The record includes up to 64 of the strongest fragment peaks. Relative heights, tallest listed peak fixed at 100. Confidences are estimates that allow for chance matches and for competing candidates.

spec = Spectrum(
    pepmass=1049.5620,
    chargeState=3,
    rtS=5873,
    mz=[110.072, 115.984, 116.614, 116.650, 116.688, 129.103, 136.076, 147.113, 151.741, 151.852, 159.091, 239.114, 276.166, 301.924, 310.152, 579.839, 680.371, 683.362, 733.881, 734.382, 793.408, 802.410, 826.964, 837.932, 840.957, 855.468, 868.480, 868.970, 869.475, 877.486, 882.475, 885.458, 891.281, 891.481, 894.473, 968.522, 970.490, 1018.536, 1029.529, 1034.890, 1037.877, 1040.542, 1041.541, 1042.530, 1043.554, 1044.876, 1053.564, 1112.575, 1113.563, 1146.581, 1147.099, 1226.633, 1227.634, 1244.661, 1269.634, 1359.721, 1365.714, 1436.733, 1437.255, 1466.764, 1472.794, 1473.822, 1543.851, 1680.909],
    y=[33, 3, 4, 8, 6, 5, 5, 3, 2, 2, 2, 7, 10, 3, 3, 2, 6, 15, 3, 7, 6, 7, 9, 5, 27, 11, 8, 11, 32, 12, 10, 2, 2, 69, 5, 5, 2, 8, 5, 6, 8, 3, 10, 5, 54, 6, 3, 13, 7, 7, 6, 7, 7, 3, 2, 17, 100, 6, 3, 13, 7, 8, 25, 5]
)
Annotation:
y2 +TR	276.166
y7	855.468
y8 +D	970.490
y9 +A	1041.541
y10 +A	1112.575
y13 +PGV	1365.714
y13++	683.362
y14 +T	1466.764
y14++	733.881
y15++ +H	802.410
y16++ +A	837.932
y17++ +I	894.473
b12	1359.721
b12++	680.371
b13 +I	1472.794
b14 +A	1543.851
b15 +H	1680.909
b15++	840.957
b16++ +T	891.481
b18++ +PG	968.522
b20++ +VA	1053.564
b22++ +AD	1146.581
y15-H2O++	793.408
y17-H2O++	885.458
b16-H2O++	882.475
parent-H2O+++	1043.554
internal HT	239.114
internal AHT	310.152
imm H	110.072
imm Y	136.076
Candidate: NSPLVSRLTLYDIAHTPGVAADLSHIETR (good, 90%)
Calculated monoisotopic mass: 3145.6520 Da; Error: +3.9 ppm; Share of listed intensity explained: 70%; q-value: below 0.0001; Taxon: Mus musculus; Observed mass: 3145.664 Da; Stretches of unproven order: N1-D12, P17-G18, L23-E27, T28-R29

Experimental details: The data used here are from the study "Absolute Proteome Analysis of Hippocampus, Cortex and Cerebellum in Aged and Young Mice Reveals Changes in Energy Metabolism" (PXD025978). The sample originates from Mus musculus. The sample: strain: C57BL/10J; extract: SDS lysate, MED FASP LysC and trypsin digest. Protease for the digest: trypsin. Run on Q Exactive HF, fragmented with HCD.